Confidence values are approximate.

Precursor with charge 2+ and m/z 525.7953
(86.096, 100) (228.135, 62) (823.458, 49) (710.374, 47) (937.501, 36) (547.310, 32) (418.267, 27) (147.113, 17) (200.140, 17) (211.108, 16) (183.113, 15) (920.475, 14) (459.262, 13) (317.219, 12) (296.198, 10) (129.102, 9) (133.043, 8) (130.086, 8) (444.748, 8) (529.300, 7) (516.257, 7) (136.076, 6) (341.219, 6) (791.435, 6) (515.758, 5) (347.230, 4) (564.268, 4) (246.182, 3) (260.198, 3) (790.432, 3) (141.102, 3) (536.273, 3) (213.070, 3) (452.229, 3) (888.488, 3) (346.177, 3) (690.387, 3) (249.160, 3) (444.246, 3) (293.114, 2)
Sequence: INLYETGLK
P(correct): 99%
Other possibilities: none close
Error: +0.3 ppm; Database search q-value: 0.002; Observed mass: 1049.576 Da; Peptide ends: one end was not made by the enzyme
Ions assigned:
  86.10 imm(L/I)
  129.10 y1-H2O
  130.09 y1-NH3
  136.08 imm(Y)
  147.11 y1
  200.14 a2
  211.11 b2-NH3
  228.14 b2
  260.20 y2
  293.11 int. YE
  317.22 y3
  341.22 b3
  418.27 y4
  529.30 y5-H2O
  547.31 y5
  710.37 y6
  823.46 y7
  920.48 y8-NH3
  937.50 y8

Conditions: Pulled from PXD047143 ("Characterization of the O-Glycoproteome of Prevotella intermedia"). The sample was prepared from Prevotella intermedia ATCC 25611 = DSM 20706. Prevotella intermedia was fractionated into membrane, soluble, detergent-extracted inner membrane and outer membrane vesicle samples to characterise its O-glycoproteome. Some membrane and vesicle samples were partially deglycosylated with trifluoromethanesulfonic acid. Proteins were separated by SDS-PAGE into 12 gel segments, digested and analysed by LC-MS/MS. Recorded for this sample: strain: ATCC 25611. The enzyme used for digestion was trypsin. Acquisition instrument: Orbitrap Fusion Lumos.